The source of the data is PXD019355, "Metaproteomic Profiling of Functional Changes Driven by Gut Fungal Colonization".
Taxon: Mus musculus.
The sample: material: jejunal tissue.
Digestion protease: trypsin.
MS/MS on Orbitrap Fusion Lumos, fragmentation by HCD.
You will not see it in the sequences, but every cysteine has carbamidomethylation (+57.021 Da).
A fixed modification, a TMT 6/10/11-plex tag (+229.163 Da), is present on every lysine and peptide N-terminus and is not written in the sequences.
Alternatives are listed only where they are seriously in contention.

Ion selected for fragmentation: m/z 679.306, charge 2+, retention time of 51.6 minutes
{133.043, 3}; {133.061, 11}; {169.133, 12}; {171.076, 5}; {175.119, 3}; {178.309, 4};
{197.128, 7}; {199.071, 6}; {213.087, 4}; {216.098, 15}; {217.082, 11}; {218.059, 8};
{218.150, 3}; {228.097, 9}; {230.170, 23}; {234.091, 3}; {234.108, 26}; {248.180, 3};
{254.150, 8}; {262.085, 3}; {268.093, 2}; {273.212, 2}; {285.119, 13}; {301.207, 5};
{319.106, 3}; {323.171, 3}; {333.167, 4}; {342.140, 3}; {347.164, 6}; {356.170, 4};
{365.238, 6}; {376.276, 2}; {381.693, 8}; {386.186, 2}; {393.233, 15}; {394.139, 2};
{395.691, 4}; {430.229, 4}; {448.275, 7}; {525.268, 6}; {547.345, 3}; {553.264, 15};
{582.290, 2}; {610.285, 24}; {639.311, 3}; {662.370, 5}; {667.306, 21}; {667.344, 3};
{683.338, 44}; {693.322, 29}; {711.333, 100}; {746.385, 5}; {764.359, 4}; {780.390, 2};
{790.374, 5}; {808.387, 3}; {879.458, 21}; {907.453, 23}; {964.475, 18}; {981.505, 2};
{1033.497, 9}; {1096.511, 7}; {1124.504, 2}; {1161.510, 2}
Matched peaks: 133.061 -> y1, 234.108 -> y2, 394.139 -> y3, 393.233 -> b1, 553.264 -> b2, 610.285 -> b3, 711.333 -> b4, 808.387 -> b5, 907.453 -> b6, 964.475 -> b7, 1124.504 -> b8, 216.098 -> y2-H2O, 217.082 -> y2-NH3, 693.322 -> b4-H2O, 790.374 -> b5-H2O, 365.238 -> a1, 525.268 -> a2, 582.290 -> a3, 683.338 -> a4, 780.390 -> a5, 879.458 -> a6, 1096.511 -> a8, 169.133 -> int PV-CO, 197.128 -> int PV, 218.059 -> int CG, 234.091 -> int CT-CO, 254.150 -> int PVG, 262.085 -> int CT, 319.106 -> int CGT, 133.043 -> imm. C(cam), 230.170 -> intact tag
Proposed sequence: YCGTPVGCTN
Reliability: 0.99
Modifications: only the fixed ones
Calculated monoisotopic mass: 1356.6005 Da
Share of listed intensity explained: 74%
Measured neutral mass: 1356.597 Da
Residues whose order the peaks leave open: none